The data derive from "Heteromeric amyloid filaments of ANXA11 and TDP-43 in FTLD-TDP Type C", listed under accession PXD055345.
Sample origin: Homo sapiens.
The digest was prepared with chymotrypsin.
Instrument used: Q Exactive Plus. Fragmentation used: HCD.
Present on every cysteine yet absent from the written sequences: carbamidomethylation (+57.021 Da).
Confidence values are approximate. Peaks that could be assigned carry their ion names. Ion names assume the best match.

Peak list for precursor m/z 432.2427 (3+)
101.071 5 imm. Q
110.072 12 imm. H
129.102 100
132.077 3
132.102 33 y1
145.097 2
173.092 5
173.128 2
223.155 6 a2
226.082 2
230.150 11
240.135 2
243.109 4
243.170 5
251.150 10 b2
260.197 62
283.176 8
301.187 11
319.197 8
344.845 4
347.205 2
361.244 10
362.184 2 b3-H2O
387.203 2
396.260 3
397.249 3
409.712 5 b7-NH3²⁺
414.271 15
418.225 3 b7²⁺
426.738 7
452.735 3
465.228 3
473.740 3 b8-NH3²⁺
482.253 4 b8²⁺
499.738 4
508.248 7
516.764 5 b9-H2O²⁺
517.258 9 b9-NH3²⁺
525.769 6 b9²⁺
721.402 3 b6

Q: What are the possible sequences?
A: HLEKNVNQSLL (near certain, 99%)

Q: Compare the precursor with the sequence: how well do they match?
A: The calculated m/z is 432.2420, so the error is +1.7 ppm.

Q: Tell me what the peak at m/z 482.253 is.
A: At m/z 482.253 the ion is b8²⁺, which denotes the first 8 residues (HLEKNVNQ), charge 2+.

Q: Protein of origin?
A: Ferritin heavy polypeptide-like 17 (FTHL17, Q9BXU8), residues 106 to 116; the same sequence is also encoded elsewhere (other genes: 1).

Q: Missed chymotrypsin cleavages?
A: The missed-cleavage count is 2, with no cut after L2 and L10.